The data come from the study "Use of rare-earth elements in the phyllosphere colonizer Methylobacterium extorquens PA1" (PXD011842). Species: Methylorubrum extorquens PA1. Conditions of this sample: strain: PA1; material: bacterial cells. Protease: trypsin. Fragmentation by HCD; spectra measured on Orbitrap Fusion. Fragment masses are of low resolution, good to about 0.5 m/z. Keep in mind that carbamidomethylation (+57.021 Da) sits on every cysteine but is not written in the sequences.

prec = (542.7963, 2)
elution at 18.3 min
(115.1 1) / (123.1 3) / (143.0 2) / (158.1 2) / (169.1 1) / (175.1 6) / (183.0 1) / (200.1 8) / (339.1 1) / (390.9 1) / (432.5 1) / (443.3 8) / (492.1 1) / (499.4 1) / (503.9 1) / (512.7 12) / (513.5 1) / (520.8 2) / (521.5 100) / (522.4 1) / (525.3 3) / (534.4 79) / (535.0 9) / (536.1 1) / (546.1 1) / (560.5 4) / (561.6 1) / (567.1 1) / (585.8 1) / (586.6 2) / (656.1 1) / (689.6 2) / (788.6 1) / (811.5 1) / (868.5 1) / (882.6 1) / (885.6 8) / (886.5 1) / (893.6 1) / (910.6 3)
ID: [+43.0058]-RPVEQGTVR (0.80)
Peak assignments: 175.1 is y1+, 560.5 is y5+, 689.6 is y6+, 885.6 is y8+, 443.3 is y8++, 200.1 is b1+, 525.3 is b4+, 910.6 is b8+, 158.1 is y1-NH3+, 561.6 is y5+ isotope, 886.5 is y8+ isotope